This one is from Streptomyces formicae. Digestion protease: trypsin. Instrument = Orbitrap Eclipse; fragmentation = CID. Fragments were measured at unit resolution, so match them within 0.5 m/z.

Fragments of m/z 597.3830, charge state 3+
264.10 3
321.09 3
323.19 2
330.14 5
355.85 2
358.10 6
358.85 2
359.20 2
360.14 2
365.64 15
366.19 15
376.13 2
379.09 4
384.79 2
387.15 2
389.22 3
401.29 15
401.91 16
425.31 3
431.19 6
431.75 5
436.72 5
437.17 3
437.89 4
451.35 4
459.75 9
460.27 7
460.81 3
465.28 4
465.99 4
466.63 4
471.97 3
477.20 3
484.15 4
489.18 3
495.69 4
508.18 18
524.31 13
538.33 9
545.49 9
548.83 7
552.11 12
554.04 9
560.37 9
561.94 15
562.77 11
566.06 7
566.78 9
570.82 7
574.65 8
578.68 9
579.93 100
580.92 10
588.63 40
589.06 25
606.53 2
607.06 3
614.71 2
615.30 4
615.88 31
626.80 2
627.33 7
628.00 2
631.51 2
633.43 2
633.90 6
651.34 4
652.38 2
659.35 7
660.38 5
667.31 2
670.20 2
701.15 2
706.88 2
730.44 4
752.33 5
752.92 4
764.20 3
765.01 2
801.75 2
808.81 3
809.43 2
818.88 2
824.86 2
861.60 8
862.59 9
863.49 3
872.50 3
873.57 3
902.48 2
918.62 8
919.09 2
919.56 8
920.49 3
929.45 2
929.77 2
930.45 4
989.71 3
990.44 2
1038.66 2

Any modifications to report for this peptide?
Yes. To be listed: a TMTpro tag on the N-terminus.

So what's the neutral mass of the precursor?
1789.127 Da, calculated as (m/z − 1.00728) × 3.

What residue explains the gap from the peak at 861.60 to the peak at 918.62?
For a gap of 57.02, the match is glycine (G), with residue mass 57.02.

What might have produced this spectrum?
{"(+304.21)-LAAVAAAGPLLLHLR": "99%"}

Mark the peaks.
401.29 b6++ | 425.31 y3 | 459.75 y8++ | 538.33 y4 | 560.37 b3 | 566.78 y11++ | 615.88 y12++ | 659.35 b4 | 730.44 b5 | 861.60 y7 | 872.50 b7 | 918.62 y8 | 989.71 y9

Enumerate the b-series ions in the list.
b3, b4, b5, b6 and b7.